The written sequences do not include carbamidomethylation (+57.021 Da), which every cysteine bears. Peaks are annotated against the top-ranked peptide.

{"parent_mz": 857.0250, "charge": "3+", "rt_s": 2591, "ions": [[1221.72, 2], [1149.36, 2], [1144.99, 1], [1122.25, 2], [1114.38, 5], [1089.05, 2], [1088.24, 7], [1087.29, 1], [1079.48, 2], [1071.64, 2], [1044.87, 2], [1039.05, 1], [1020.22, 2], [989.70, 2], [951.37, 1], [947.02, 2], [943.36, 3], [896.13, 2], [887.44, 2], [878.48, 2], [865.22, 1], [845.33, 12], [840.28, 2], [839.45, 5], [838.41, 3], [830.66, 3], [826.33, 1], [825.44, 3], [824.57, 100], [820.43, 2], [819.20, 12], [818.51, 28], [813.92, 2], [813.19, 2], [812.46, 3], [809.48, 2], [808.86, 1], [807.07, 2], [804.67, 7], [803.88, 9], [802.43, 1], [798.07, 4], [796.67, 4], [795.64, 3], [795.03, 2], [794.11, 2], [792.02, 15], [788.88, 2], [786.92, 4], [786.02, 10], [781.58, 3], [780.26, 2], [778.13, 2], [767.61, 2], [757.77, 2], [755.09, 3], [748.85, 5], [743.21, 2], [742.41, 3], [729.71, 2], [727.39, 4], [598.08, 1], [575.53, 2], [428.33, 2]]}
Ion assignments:
- 575.53: y10^2
- 727.39: y7
- 803.88: y15^2
- 824.57: parent-H3PO4^3
- 887.44: y16^2
- 1088.24: y20^2
Best match: INS(ph)SGKES(ph)PGSSEFFQEAVSHGK
Conf.: 75%
Runners-up: INSS(ph)GKES(ph)PGSSEFFQEAVSHGK (15%)
Too few site-determining ions to place the modification firmly.
Source protein: Mesoderm induction early response protein 1 (Mier1, Q5UAK0)
Taxon: Mus musculus
Measured neutral mass: 2568.053 Da

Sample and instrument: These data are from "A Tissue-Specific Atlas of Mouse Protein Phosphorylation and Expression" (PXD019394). Sample origin: Mus musculus. The sample: run type: fraction series; material: testis; extract: phosphopeptides, SCX-IMAC enrichment; fraction: 8. The enzyme used for digestion was trypsin. Which instrument and fragmentation? LTQ Orbitrap and CID. Expect fragment mass errors of up to 0.5 m/z.